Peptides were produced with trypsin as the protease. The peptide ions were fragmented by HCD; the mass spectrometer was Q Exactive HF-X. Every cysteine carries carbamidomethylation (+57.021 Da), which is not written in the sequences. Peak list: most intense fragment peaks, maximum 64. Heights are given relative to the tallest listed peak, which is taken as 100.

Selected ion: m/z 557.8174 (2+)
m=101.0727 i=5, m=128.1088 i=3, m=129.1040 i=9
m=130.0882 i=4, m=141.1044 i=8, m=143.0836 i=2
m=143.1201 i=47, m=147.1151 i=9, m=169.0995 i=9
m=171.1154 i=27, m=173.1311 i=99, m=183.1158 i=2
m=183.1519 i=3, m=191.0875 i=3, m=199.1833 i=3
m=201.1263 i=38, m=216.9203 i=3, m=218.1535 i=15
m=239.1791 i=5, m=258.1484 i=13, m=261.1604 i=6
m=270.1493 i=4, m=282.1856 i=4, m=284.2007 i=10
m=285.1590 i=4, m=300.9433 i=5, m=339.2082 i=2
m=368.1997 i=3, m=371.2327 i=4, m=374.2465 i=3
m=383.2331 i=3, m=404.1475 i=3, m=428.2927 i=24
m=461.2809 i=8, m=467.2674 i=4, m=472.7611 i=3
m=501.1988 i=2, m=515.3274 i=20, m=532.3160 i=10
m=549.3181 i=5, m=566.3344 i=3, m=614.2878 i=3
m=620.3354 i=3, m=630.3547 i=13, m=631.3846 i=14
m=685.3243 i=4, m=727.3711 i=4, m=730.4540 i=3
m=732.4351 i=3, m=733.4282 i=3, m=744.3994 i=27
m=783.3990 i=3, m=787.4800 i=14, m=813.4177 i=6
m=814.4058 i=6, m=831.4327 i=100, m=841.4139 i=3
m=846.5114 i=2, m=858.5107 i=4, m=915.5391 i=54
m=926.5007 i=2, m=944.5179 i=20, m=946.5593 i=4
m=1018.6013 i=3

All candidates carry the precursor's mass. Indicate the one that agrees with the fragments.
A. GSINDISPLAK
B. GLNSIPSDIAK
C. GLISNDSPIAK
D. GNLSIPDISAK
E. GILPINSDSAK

The answer is GLISNDSPIAK, option C. Count of matched b and y ions: 5 for A, 7 for B, 12 for C, 4 for D and 7 for E.

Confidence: firm, 99%
Ions assigned: 147.1151 = y1; 218.1535 = y2; 428.2927 = y4; 515.3274 = y5; 630.3547 = y6; 744.3994 = y7; 831.4327 = y8; 944.5179 = y9; 472.7611 = y9^2+; 171.1154 = b2; 284.2007 = b3; 371.2327 = b4; 129.1040 = y1-H2O; 130.0882 = y1-NH3; 201.1263 = y2-NH3; 727.3711 = y7-NH3; 813.4177 = y8-H2O; 814.4058 = y8-NH3; 926.5007 = y9-H2O; 467.2674 = b5-H2O; 143.1201 = a2; 282.1856 = int. PIA; 404.1475 = int. SNDS